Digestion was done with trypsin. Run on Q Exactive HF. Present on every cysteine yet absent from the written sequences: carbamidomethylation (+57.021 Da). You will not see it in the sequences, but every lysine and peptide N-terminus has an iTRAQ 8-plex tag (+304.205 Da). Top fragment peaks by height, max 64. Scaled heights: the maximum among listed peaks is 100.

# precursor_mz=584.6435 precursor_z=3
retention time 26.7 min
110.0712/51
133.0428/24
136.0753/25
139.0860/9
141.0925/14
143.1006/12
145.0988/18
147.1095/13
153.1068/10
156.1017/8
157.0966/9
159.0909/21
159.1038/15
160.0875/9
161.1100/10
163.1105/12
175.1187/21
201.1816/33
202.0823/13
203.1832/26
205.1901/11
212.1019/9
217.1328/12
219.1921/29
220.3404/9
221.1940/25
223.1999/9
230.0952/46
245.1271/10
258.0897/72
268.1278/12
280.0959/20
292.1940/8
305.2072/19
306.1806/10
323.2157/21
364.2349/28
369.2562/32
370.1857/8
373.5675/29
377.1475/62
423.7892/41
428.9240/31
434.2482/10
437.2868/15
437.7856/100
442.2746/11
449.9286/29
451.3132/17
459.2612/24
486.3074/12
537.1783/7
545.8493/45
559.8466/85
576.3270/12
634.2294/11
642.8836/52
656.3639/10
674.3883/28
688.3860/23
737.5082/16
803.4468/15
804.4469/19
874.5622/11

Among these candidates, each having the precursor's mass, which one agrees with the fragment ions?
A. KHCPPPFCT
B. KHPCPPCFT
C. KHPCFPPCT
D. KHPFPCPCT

D: KHPFPCPCT.

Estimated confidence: secure, 99%
Peak identities: 110.0712 (Imm-H), 133.0428 (Imm-C(cam)), 280.0959 (y2), 369.2562 (b1 2+), 377.1475 (y3), 437.7856 (b2 2+), 486.3074 (b3 2+), 537.1783 (y4), 559.8466 (b4 2+), 634.2294 (y5), 688.3860 (b6 2+), 737.5082 (b1), 874.5622 (b2)